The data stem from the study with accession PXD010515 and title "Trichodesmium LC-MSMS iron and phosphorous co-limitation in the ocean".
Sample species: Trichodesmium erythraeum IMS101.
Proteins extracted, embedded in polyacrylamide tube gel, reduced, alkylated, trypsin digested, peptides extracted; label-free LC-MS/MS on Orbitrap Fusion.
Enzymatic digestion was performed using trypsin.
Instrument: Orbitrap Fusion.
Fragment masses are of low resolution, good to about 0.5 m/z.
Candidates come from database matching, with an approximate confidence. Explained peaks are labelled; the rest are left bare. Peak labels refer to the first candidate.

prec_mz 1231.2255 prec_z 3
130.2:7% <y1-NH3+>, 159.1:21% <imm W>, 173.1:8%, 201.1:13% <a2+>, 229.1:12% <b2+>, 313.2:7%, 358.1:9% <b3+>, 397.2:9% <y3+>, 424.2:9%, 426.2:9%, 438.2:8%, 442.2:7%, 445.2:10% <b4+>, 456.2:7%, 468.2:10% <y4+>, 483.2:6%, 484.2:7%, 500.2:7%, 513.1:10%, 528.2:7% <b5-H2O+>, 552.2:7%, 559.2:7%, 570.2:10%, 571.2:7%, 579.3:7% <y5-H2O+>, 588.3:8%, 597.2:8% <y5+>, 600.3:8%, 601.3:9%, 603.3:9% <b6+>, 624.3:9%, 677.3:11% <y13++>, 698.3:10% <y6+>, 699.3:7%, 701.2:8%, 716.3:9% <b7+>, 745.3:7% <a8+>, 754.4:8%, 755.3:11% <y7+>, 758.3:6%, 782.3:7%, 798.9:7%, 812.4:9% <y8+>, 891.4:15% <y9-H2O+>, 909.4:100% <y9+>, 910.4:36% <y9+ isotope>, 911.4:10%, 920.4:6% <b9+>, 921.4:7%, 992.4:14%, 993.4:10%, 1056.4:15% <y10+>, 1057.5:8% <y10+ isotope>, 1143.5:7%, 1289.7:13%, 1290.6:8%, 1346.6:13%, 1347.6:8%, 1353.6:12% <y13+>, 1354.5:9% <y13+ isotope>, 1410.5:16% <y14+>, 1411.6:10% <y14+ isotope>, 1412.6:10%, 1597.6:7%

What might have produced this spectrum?
DLESTGLGFMGMGVSGGEEGALWGPSLM(ox)PGGTEASYK (almost certain, 99%)

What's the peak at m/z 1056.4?
m/z 1056.4 is assigned as y10+, that is, the last 10 residues (MPGGTEASYK), charge 1+.

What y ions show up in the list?
y3, y4, y5, y6, y7, y8, y9, y10, y13 and y14.

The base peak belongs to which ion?
The signal at m/z 909.4 is annotated y9+: the last 9 residues (PGGTEASYK), charge 1+.